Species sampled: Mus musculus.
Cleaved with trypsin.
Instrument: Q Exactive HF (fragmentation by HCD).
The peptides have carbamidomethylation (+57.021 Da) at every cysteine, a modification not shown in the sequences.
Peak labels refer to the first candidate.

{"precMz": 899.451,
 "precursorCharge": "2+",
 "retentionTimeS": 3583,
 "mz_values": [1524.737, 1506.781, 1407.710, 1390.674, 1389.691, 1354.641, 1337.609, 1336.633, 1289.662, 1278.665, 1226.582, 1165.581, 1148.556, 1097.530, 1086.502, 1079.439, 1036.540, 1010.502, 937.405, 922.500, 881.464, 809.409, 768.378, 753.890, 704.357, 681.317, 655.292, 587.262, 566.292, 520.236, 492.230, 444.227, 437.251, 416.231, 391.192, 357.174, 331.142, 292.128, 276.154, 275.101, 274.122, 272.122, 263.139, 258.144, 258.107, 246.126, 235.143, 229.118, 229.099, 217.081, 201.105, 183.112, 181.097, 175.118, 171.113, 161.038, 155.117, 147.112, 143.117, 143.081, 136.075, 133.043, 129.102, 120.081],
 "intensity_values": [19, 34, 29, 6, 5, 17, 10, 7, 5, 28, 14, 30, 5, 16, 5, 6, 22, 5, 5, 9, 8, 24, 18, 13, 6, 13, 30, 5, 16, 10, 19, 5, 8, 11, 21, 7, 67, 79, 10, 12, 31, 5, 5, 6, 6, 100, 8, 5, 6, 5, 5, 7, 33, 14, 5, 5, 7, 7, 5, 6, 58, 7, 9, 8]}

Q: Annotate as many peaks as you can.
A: y1 = 175.118 | y3 = 437.251 | y4 = 566.292 | y5 = 681.317 | y6 = 809.409 | y7 = 922.500 | y8 = 1036.540 | y9 = 1165.581 | y10 = 1278.665 | y11 = 1407.710 | y11^2 = 704.357 | y12 = 1506.781 | y12^2 = 753.890 | b2 = 292.128 | b3 = 391.192 | b4 = 520.236 | y9-17 = 1148.556 | y11-18 = 1389.691 | y11-17 = 1390.674 | b2-18 = 274.122 | b2-17 = 275.101 | int VE = 229.118 | int YV-28 = 235.143 | int YV = 263.139 | int QVE = 357.174 | imm(Y) = 136.075

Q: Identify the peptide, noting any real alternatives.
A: YQVELENLKDEYVR
Conf.: 99%

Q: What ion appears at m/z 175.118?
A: The peak at m/z 175.118 is the ion y1, which here means the last residue (R), charge 1+.

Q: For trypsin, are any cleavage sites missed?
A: Missed after K9; count 1.

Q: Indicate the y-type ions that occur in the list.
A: y1, y3, y4, y5, y6, y7, y8, y9, y10, y11 and y12.